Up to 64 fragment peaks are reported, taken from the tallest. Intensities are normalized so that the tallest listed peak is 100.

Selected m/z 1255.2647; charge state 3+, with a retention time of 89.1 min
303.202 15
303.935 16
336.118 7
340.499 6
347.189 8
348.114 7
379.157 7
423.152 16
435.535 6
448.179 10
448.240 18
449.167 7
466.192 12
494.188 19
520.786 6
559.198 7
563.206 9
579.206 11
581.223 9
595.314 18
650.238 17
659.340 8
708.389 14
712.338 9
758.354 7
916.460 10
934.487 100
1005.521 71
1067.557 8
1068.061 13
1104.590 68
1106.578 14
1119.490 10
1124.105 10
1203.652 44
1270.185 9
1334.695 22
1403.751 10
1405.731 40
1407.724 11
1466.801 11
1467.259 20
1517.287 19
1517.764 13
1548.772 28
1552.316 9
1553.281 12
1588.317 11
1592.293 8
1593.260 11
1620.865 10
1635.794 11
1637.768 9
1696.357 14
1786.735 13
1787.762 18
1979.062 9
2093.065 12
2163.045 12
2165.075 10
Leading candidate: DSYGASSPWC[+57.0215]DYQLRPNFTIAMVVAPELFTAEK
Confidence: 99%
Mods: carbamidomethylation on C10
Monoisotopic mass: 3762.7698 Da
Error: +0.7 ppm
Share of listed intensity explained: 63%
Bond coverage: 17 of 32
Source protein: Glycogen debranching enzyme (Agl, F8VPN4)
Residues: 1364-1396
Taxon: Mus musculus
Ions assigned: 347.189: y3 +AEK | 448.240: y4 +T | 595.314: y5 +F | 708.389: y6 +L | 934.487: y8 +PE | 1005.521: y9 +A | 1104.590: y10 +V | 1203.652: y11 +V | 1334.695: y12 +M | 1405.731: y13 +A | 1067.557: y19 2+ | 1124.105: y20 2+ +L | 1548.772: y26 2+ | 1592.293: y27 2+ +S | 1635.794: y28 2+ +S | 423.152: b4 | 494.188: b5 +A | 581.223: b6 +S | 1786.735: b15 | 916.460: y8-H2O | 659.340: y12-NH3 2+ | 348.114: b3-H2O | 563.206: b6-H2O | 650.238: b7-H2O | 466.192: a5 | 379.157: internal SYGA | 559.198: internal PWC[+57.0215]D | 1068.061: y19 2+ M+1

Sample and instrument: The sample was obtained from Mus musculus. Proteins were subjected to digestion with trypsin. Recorded with HCD fragmentation (instrument: Q Exactive HF).